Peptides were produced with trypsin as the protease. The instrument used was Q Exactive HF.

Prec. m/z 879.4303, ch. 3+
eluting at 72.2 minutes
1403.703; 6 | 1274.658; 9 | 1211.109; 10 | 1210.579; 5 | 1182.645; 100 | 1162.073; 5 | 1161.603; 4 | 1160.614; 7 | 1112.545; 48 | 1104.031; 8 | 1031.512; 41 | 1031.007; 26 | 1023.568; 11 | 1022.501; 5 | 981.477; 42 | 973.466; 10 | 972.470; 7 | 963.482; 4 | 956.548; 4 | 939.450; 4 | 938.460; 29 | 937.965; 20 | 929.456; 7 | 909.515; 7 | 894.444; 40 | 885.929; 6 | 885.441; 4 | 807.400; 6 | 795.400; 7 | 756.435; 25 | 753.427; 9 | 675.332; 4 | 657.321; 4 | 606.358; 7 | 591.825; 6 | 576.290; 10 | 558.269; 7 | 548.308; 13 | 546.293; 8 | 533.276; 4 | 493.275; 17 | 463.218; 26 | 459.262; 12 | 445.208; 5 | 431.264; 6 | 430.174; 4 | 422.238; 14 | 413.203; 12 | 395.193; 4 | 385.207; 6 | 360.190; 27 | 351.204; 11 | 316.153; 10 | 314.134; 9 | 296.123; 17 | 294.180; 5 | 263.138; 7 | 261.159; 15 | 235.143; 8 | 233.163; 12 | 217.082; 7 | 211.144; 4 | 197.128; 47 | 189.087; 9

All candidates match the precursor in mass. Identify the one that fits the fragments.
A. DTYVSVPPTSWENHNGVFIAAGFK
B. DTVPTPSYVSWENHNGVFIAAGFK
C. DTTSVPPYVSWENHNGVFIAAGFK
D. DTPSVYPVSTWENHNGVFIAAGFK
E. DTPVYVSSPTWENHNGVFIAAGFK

E
Matched b and y ions by option: 14 for A, 16 for B, 13 for C, 15 for D and 22 for E.

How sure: high, 99%
Fragment assignments:
294.18: y2+
351.20: y3+
422.24: y4+
493.28: y5+
606.36: y6+
753.43: y7+
909.52: y9+
1023.57: y10+
1160.61: y11+
1274.66: y12+
1403.70: y13+
795.40: y14++
894.44: y16++
937.97: y17++
981.48: y18++
1031.01: y19++
1112.55: y20++
1162.07: y21++
807.40: y22+++
217.08: b2+
314.13: b3+
413.20: b4+
675.33: b6+
885.44: y16-H2O++
885.93: y16-NH3++
929.46: y17-NH3++
972.47: y18-H2O++
1022.50: y19-NH3++
1104.03: y20-NH3++
296.12: b3-H2O+
395.19: b4-H2O+
657.32: b6-H2O+
189.09: a2+
385.21: a4+
197.13: internal PV
233.16: internal FI-CO
235.14: internal VY-CO
261.16: internal FI
263.14: internal VY
360.19: internal PVY
430.17: internal WEN
431.26: internal VFIA
459.26: internal PVYV
546.29: internal PVYVS
938.46: y17++ 13C
1031.51: y19++ 13C